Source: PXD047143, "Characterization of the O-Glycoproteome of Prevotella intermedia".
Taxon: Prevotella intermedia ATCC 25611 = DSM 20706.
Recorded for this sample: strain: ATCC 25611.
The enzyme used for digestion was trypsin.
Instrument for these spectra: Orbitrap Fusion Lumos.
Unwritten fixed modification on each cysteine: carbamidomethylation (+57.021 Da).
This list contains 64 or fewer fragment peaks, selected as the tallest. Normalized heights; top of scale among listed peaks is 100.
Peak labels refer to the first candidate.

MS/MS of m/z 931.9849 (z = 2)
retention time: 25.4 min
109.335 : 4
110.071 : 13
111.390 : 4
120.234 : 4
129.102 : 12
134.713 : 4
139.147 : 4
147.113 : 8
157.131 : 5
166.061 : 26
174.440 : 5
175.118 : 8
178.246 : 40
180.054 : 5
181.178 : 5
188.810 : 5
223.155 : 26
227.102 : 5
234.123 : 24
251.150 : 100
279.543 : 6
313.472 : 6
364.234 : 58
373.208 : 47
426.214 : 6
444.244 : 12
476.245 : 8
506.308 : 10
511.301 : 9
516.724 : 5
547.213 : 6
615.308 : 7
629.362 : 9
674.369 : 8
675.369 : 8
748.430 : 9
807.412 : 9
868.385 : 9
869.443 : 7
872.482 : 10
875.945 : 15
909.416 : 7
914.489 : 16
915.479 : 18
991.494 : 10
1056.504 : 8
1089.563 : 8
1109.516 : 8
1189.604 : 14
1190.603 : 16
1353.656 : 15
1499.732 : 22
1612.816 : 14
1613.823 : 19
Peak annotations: y1 (147.11), y3 (373.21), y4 (444.24), y6 (629.36), y8 (872.48), y11 (1189.60), y13 (1499.73), y14 (1612.82), b2 (251.15), b3 (364.23), b4 (511.30), b5 (674.37), b8 (991.49), y1-18 (129.10), a2 (223.16), internal PE (227.10), immonium H (110.07), y11 isotope (1190.60), y14 isotope (1613.82)
Proposed peptides:
1. IHIFYTTDKDGKAPEK - 99%
Modified residues: none
Elemental formula: C85H131N21O26
Theoretical neutral mass: 1861.9574 Da
Precursor error: -1.2 ppm
Intensity explained: 55%
Bonds covered: 9 of 15
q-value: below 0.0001